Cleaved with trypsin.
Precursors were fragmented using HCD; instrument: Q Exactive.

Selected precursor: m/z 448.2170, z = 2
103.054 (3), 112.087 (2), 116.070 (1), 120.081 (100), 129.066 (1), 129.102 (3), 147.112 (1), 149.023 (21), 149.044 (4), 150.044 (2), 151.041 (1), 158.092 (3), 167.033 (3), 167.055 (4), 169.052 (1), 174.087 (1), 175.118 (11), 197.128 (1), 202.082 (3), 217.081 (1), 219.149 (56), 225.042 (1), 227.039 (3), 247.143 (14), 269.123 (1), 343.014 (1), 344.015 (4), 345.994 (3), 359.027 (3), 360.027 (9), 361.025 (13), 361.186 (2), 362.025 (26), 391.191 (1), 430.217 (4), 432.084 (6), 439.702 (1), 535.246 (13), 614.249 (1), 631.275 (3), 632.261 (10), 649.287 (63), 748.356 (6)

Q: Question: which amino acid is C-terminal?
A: Arginine, R.

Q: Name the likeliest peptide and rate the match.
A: FVNSGSER
Assignment confidence: very strong, 99%
Other possibilities: n/a

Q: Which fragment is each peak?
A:
120.081 → Imm-F
649.287 → y6
219.149 → a2
247.143 → b2
535.246 → y5
175.118 → y1
632.261 → y6-NH3
748.356 → y7
158.092 → y1-NH3
202.082 → NS internal
631.275 → y6-H2O
112.087 → Imm-R-NH3
361.186 → b3
174.087 → NS-CO internal
391.191 → y3
217.081 → SE internal
439.702 → p-NH3^2